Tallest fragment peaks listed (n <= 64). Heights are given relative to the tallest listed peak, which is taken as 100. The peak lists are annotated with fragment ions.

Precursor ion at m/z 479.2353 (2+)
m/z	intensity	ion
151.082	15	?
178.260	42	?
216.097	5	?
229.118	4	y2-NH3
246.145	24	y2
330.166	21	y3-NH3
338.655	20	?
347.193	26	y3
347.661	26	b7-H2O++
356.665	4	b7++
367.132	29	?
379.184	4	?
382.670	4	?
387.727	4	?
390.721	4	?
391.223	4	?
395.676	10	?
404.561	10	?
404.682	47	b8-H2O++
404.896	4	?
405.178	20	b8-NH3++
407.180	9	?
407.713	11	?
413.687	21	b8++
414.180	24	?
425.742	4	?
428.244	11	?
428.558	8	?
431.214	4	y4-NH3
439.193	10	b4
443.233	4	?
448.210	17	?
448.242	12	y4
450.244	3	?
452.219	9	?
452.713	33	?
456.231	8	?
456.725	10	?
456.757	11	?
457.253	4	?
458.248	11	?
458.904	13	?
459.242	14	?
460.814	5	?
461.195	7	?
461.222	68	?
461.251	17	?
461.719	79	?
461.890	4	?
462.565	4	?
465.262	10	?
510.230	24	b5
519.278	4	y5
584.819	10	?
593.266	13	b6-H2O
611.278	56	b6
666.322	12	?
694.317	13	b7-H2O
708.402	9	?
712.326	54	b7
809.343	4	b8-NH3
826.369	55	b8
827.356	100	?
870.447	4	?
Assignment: HTAEATTNL (near certain, 99%)
Elemental formula: C39H64N12O16
Explained intensity: 39%
Bonds covered: 5 of 8
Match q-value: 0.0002

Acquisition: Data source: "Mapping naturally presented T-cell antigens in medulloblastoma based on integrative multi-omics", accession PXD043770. Origin (species): Homo sapiens. The sample: material: brain tumor tissue; clinical group: medulloblastoma; extract: HLA class I immunoprecipitation (W6/32). Note that the peptides were measured with no protease digestion. Data were collected with CID fragmentation on Orbitrap Fusion Lumos.